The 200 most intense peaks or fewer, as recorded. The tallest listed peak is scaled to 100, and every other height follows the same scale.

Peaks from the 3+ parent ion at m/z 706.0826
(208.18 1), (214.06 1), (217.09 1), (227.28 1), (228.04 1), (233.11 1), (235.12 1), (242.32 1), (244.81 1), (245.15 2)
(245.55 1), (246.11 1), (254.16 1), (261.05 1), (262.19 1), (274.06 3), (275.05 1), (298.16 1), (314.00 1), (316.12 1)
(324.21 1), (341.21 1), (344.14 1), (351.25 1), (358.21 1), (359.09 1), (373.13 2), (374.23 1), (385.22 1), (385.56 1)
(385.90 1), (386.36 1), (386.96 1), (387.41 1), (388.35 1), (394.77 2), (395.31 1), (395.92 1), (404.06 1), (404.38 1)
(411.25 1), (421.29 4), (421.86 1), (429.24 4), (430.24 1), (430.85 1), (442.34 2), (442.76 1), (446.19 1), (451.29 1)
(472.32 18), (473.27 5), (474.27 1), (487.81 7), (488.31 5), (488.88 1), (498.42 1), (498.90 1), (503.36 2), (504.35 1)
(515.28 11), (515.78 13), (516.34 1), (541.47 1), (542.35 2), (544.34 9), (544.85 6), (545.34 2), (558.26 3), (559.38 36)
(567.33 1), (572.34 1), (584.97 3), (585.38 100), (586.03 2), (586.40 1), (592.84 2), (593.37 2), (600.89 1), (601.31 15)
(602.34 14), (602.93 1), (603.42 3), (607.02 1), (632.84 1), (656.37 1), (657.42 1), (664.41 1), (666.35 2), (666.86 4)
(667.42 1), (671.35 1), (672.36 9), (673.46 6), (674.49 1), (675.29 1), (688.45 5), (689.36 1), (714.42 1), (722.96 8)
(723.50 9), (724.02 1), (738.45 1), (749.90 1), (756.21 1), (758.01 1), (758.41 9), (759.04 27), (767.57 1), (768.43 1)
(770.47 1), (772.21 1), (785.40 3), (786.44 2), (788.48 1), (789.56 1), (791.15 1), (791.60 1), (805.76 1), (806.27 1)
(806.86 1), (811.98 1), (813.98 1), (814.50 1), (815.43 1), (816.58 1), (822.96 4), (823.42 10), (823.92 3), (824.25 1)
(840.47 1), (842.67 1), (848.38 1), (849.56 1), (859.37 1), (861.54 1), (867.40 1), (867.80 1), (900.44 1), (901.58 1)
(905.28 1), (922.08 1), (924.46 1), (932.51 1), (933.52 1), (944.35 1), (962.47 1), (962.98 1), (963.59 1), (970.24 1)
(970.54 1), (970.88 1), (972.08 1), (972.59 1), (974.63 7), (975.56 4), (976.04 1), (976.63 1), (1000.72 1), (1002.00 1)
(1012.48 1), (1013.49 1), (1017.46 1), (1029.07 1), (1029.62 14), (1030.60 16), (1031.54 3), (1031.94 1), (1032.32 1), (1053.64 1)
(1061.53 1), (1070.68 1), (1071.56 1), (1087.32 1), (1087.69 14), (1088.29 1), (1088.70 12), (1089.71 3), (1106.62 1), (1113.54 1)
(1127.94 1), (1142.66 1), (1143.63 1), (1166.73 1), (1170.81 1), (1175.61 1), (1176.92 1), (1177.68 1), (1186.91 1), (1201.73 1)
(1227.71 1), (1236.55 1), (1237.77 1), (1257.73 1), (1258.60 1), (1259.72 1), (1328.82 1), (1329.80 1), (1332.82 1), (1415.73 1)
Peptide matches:
1) (tmtpro)-VVVVSADLPFLAEPTVR, probability 0.99
PTMs: a TMTpro tag on the N-terminus | Formula: C92[13C]7H163N21[15N]2O27 | Explained intensity: 47% | Bonds covered: 7 of 16 | Taxon: Streptomyces formicae
Ion assignments: b5 2+ 394.77; y4 472.32; y4 M+1 473.27; b7 2+ 487.81; y9 2+ 515.78; b8 2+ 544.34; b3-NH3 585.38; y5 601.31; b10 2+ 666.35; y6 672.36; b11 2+ 722.96; b12 2+ or y14 2+ 758.41; y7 785.40; y7 M+1 786.44; b13 2+ 823.42; b7 974.63; b7 M+1 975.56; y9 1029.62; b8 1087.69

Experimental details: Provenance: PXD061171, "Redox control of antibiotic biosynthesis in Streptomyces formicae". Species: Streptomyces formicae. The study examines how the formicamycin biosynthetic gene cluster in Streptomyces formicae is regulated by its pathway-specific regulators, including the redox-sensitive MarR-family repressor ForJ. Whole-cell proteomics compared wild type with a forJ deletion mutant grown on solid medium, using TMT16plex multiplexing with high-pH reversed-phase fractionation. Sample conditions: material: whole-cell biomass; medium: SFM agar; time: 5 days growth. enzyme=trypsin. Instrument = Orbitrap Eclipse; fragmentation = CID. Low-resolution MS/MS; allow 0.5 m/z on fragment masses.